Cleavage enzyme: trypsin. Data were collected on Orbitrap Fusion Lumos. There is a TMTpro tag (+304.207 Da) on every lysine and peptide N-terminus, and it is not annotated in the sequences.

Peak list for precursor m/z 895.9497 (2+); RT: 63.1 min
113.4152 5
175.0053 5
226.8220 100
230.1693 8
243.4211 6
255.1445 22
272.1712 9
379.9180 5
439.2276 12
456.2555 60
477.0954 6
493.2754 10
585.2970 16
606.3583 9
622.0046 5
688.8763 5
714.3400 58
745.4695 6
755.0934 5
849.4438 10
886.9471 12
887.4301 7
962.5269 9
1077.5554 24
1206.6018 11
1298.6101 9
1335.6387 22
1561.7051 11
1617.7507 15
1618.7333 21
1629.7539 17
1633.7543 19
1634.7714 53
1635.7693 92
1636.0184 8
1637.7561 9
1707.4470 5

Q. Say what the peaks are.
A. 456.2555 y4; 714.3400 y6; 1077.5554 b7; 255.1445 y2-17; 1335.6387 b9; 585.2970 y5; 886.9471 p-18(2+); 439.2276 y4-17; 1206.6018 b8; 493.2754 b2; 849.4438 b5; 606.3583 b3; 1298.6101 y11; 962.5269 b6; 272.1712 y2; 887.4301 p-17(2+)

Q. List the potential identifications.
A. GMLNELDEEPSPR (0.99)

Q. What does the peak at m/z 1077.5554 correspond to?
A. The peak at m/z 1077.5554 comes from b7, that is, the first 7 residues (GMLNELD), charge 1+.